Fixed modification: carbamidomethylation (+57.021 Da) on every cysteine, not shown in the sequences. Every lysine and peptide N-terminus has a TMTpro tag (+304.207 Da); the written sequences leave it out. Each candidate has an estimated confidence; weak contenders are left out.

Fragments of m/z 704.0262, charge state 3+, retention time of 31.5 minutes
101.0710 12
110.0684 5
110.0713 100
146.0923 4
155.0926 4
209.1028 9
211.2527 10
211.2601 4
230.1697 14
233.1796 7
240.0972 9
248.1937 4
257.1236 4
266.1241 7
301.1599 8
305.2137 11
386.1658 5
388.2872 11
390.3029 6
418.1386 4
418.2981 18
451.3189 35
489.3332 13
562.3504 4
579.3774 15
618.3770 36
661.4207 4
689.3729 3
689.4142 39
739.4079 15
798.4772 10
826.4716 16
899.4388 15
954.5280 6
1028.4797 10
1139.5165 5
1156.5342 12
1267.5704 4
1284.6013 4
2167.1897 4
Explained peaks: 451.3189 y1 +K, 579.3774 y2 +Q, 739.4079 y3 +C, 899.4388 y4 +C, 1028.4797 y5 +E, 1156.5342 y6 +Q, 1284.6013 y7 +Q, 418.2981 b1 +L, 489.3332 b2 +A, 618.3770 b3 +E, 689.4142 b4 +A, 826.4716 b5 +H, 954.5280 b6 +Q, 562.3504 y2-NH3, 1139.5165 y6-NH3, 1267.5704 y7-NH3, 390.3029 a1, 661.4207 a4, 798.4772 a5, 209.1028 internal-AH, 257.1236 internal-QQ, 266.1241 internal-HQ, 386.1658 internal-QQE, 418.1386 internal-QEC, 101.0710 imm Q, 110.0713 imm H, 305.2137 cleaved tag
Best match: LAEAHQQECCQK (prob. 0.99)
Modified residues: only the fixed ones
Formula: C75[13C]14H146N22[15N]4O28S2
Precursor mass error: -1.2 ppm
Intensity explained: 83%
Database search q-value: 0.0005
Neutral mass: 2109.057 Da

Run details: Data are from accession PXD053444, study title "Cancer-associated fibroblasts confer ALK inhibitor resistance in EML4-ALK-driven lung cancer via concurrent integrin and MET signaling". The biological source of the sample is Homo sapiens. Experimental condition: run type: fraction series; extract: whole proteome (no phospho-enrichment); tmt channels: vehicle (DMSO) or ALK inhibitor (AL1), monoculture or coculture with fibroblasts, 4 replicates each; fraction: 11. The protease here was trypsin. The fragmentation method was HCD, and the measurements were made on Q Exactive.